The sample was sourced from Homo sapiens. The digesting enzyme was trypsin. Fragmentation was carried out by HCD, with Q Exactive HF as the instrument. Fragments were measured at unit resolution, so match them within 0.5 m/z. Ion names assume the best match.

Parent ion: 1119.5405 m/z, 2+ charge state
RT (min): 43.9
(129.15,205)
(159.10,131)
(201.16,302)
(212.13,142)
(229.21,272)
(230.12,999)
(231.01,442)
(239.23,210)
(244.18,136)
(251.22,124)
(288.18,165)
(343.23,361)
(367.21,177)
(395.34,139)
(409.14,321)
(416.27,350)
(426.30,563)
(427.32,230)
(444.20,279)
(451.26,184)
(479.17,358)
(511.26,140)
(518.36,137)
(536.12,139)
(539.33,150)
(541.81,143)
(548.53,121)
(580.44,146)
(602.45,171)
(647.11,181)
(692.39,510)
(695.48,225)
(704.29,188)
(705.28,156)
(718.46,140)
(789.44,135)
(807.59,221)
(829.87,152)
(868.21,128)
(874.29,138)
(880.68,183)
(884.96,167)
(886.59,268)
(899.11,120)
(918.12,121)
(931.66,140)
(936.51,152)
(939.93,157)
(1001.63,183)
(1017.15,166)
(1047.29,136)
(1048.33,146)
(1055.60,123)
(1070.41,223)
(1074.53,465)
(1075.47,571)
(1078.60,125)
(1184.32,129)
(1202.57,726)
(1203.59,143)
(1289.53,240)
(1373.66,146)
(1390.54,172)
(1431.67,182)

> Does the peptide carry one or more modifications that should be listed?
No, nothing to report.

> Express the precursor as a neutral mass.
From (m/z − 1.00728) × 2 we get 2237.066 Da.

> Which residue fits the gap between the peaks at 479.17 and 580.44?
The interval measures 101.27 and matches threonine (T), residue mass 101.05.

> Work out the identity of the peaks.
y1-H2O	129.15
a2	201.16
b2	229.21
y3	416.27
a4	451.26
b4	479.17
b5	580.44
y5	692.39
b7-H2O	718.46
b8-H2O or y6-H2O	789.44
y6 or b8	807.59
y14²⁺	829.87
y15²⁺	880.68
y7	936.51
y9	1202.57
y9 isotope	1203.59
y11 or b13	1431.67

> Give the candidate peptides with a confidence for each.
DLIHTGVANDHEEDFELRK
Probability correct: 99%

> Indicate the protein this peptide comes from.
Transportin-3 (TNPO3, Q9Y5L0), residues 801 to 819.

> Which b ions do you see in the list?
b2, b4 and b5.

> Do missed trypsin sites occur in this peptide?
It contains 1, located after R18.